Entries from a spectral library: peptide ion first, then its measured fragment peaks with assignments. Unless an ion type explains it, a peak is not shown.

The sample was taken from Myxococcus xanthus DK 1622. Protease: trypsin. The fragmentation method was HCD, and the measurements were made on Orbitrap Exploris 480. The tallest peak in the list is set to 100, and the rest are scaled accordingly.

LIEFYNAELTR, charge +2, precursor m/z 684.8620
259.108,2 int. EF-H2O
276.167,7 y2
277.118,5 int. EF
278.114,3 int. YN
283.145,2 int. FY-CO
311.140,1 int. FY
328.222,1 a3
356.218,17 b3
389.250,8 y3
390.203,2 int. IEF
422.173,1 int. EFY-H2O
425.211,1 y7-NH3++
433.724,2 y7++
440.181,2 int. EFY
475.293,1 a4
503.286,3 b4
518.294,10 y4
553.269,2 int. IEFY
589.330,14 y5
703.373,30 y6
849.417,2 y7-NH3
866.437,46 y7
1013.505,50 y8
1124.540,7 y9-H2O
1142.548,100 y9
1255.624,5 y10
Estimated confidence: 99%

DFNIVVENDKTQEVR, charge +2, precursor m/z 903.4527
257.160,2 y2-NH3
262.118,4 int. FN
263.102,23 b2
274.188,19 y2
327.203,5 int. NIV
349.151,10 a3
359.135,3 b3-H2O
375.203,2 int. FNI
377.146,98 b3
403.228,4 y3
442.232,2 int. VVEN
462.234,22 a4
472.221,1 b4-H2O
473.207,2 b4-NH3
490.230,64 b4
495.258,2 y8++
531.291,6 y4
550.768,2 y9-H2O++
551.261,2 y9-NH3++
559.774,3 y9++
561.305,5 a5
572.278,7 b5-NH3
589.298,30 b5
600.298,2 y10-H2O++
609.311,11 y10++
632.337,14 y5
658.845,20 y11++
671.338,3 b6-NH3
688.369,9 b6
715.384,10 y12++
715.887,11 y12++ isotope
760.432,19 y6
763.897,2 y13-NH3++
772.408,18 y13++
800.386,2 b7-NH3
817.410,3 b7
845.940,7 y14++
846.446,8 y14++ isotope
875.463,12 y7
894.448,9 p-H2O++
894.946,16 p-NH3++
972.482,4 y8-NH3
989.503,29 y8
1100.530,5 y9-H2O
1101.525,7 y9-NH3
1118.544,60 y9
1199.596,3 y10-H2O
1200.588,8 y10-NH3
1217.614,100 y10
1298.660,2 y11-H2O
1299.667,7 y11-NH3
1316.681,75 y11
1429.765,9 y12
1532.716,4 b13
1533.718,4 b13 isotope
Estimated confidence: 99%

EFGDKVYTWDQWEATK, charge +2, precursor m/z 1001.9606
259.109,8 b2-H2O
277.119,4 b2
301.150,5 int. GDK
316.129,6 b3-H2O
319.198,28 y3
400.221,6 int. GDKV
403.160,3 int. TWD
430.232,3 y4-H2O
431.156,9 b4-H2O
448.242,17 y4
449.168,7 b4
559.248,7 b5-H2O
577.267,14 b5
634.320,10 y5
648.336,7 a6
658.322,33 b6-H2O
676.333,38 b6
685.306,3 b11++
745.346,7 y6-NH3
762.380,16 y6
777.889,15 y12++
811.401,3 a7
821.378,10 b7-H2O
835.398,2 y13++
839.391,18 b7
863.909,10 y14++
877.404,16 y7
922.424,5 b8-H2O
928.925,4 b15++
937.444,10 y15++
940.446,7 b8
992.959,52 p-H2O++
993.460,100 p-NH3++
1063.488,24 y8
1108.512,6 b9-H2O
1109.487,3 b9-NH3
1126.537,7 b9
1164.534,40 y9
1223.542,5 b10-H2O
1241.555,9 b10
1309.603,4 y10-H2O
1327.594,77 y10
1351.618,4 b11-H2O
1369.620,7 b11
1409.649,4 y11-NH3
1426.673,34 y11
1684.718,4 b13
1685.724,6 b13 isotope
1726.818,4 y14
1737.742,2 b14-H2O
Estimated confidence: 99%

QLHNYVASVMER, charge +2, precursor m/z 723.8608
251.151,3 int. LH
252.110,11 int. HN
287.135,3 y2-NH3
361.198,7 b3-H2O
362.184,8 b3-NH3
379.209,21 b3
415.176,4 int. HNY
435.201,5 y3
469.218,2 y8-NH3++
476.228,10 b4-NH3
493.253,3 b4
534.268,3 y4
594.780,6 y10-NH3++
603.292,62 y10++
621.306,10 y5
638.306,3 b5-H2O
639.293,11 b5-NH3
656.313,4 b5
659.835,4 y11++
692.339,30 y6
714.858,87 p-H2O++
715.355,100 p-NH3++
738.358,6 b6-NH3
755.390,3 b6
791.409,27 y7
809.399,3 b7-NH3
954.473,30 y8
1051.494,3 y9-NH3
1068.516,45 y9
1205.572,21 y10
Estimated confidence: 99%